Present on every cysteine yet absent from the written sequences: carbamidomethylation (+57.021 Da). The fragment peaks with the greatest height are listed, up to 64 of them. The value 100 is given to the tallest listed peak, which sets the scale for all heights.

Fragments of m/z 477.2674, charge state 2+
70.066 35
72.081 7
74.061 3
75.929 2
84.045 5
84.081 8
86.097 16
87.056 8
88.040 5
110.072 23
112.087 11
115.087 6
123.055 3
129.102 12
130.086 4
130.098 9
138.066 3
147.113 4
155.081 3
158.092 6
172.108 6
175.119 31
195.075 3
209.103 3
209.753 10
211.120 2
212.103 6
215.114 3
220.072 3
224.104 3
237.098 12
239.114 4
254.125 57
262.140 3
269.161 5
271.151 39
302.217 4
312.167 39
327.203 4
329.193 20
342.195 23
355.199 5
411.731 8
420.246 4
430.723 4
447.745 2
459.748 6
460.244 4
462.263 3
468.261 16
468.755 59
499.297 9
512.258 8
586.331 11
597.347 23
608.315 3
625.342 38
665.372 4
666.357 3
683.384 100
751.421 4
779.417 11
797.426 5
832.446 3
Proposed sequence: NRPSGIPGR
Conf.: firm, 99%
Molecular formula: C39H68N16O12
Theoretical neutral mass: 952.5203 Da
Share of listed intensity explained: 76%
Cleavages seen: 7 of 8
Precursor neutral mass: 952.520 Da
Labelled peaks:
- 175.119: y1 +R
- 329.193: y3 +PG
- 499.297: y5 +GI
- 586.331: y6 +S
- 683.384: y7 +P
- 342.195: y7++
- 420.246: y8++ +R
- 271.151: b2 +NR
- 512.258: b5 +PSG
- 625.342: b6 +I
- 779.417: b8 +PG
- 158.092: y1-NH3
- 215.114: y2-NH3
- 312.167: y3-NH3
- 665.372: y7-H2O
- 666.357: y7-NH3
- 411.731: y8-NH3++
- 254.125: b2-NH3
- 608.315: b6-NH3
- 87.056: a1
- 597.347: a6
- 751.421: a8
- 468.261: p-H2O++
- 468.755: p-NH3++
- 155.081: internal PG
- 355.199: internal PSGI
- 70.066: imm P
- 86.097: imm L/I
- 112.087: imm R-NH3

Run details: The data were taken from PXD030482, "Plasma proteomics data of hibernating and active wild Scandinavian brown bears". This sample is of Ursus arctos arctos origin. Recorded for this sample: material: blood plasma (EDTA); extract: 50K MWCO filter permeate. Digest: trypsin. Instrument and fragmentation method: Q Exactive HF, HCD.